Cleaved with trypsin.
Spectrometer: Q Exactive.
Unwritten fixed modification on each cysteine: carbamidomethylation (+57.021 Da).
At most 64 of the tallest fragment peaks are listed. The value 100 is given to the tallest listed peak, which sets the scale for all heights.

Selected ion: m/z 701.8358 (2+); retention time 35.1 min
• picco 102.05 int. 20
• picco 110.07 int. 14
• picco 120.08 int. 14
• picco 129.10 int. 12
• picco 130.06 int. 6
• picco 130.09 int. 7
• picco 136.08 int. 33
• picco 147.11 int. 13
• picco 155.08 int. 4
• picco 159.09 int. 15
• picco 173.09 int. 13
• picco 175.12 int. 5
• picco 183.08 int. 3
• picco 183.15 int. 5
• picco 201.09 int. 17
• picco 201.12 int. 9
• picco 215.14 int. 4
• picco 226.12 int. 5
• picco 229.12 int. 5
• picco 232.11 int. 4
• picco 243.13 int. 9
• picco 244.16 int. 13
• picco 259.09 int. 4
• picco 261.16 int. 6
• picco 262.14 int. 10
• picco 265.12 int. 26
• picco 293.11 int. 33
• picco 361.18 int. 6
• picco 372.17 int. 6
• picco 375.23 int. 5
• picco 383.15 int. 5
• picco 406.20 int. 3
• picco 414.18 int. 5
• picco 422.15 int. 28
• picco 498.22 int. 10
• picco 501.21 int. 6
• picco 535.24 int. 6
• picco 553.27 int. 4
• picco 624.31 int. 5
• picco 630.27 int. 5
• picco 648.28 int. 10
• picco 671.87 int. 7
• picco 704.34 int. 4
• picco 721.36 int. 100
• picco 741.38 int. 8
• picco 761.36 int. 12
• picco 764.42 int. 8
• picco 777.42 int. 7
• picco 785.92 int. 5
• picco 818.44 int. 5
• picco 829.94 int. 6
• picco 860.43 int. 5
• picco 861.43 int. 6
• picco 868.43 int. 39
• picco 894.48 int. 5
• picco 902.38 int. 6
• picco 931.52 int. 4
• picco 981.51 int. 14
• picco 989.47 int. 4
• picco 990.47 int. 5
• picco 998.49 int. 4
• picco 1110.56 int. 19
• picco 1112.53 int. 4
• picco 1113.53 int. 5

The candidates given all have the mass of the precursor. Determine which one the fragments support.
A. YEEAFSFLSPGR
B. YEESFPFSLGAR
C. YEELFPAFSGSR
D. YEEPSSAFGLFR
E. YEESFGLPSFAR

Choose C, YEELFPAFSGSR. Tally of matched b and y ions: 5 for A, 6 for B, 12 for C, 5 for D and 6 for E.

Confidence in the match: 0.99
Annotation: {"y7": 721.36, "y8": 868.43, "imm Y": 136.08, "b2": 293.11, "b3": 422.15, "a2": 265.12, "imm E": 102.05, "y10": 1110.56, "imm F": 120.08, "y9": 981.51, "internal-EL": 243.13, "b4": 535.24, "y7(2+)": 361.18, "internal-EEL": 372.17, "internal-LF": 261.16, "y1": 175.12, "y6": 624.31, "y7-NH3": 704.34, "internal-EE": 259.09, "internal-EL-CO": 215.14, "y5": 553.27, "y4": 406.20}